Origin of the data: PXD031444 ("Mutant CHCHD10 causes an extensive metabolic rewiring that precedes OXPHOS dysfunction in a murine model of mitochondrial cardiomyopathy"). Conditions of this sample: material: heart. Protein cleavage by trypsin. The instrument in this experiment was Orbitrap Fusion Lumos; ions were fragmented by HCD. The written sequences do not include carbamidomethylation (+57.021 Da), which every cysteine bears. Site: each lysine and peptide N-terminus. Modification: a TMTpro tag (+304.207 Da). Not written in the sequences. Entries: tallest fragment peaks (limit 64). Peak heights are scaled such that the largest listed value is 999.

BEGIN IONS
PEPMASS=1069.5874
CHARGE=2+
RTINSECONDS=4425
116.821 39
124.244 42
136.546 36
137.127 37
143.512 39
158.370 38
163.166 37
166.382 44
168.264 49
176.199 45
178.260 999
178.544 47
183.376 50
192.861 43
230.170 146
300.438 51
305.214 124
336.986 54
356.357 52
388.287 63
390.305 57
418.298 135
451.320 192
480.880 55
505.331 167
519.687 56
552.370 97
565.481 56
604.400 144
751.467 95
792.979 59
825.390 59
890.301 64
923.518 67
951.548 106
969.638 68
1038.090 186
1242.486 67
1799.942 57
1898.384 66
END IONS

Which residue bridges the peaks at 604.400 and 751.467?
Gap 147.067: phenylalanine (F), residue mass 147.068.

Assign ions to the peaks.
{"451.320": "y1", "552.370": "y2", "923.518": "y5", "418.298": "b1", "505.331": "b2", "604.400": "b3", "751.467": "b4", "951.548": "b6", "390.305": "a1", "305.214": "whole tag"}

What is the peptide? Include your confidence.
LSVFAETYENQTK, near certain

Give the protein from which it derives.
Dysferlin (Dysf, Q9ESD7), residues 885 to 897.

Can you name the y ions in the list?
y1, y2 and y5.

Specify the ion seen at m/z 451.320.
m/z 451.320 is y1: the last residue (K), charge 1+.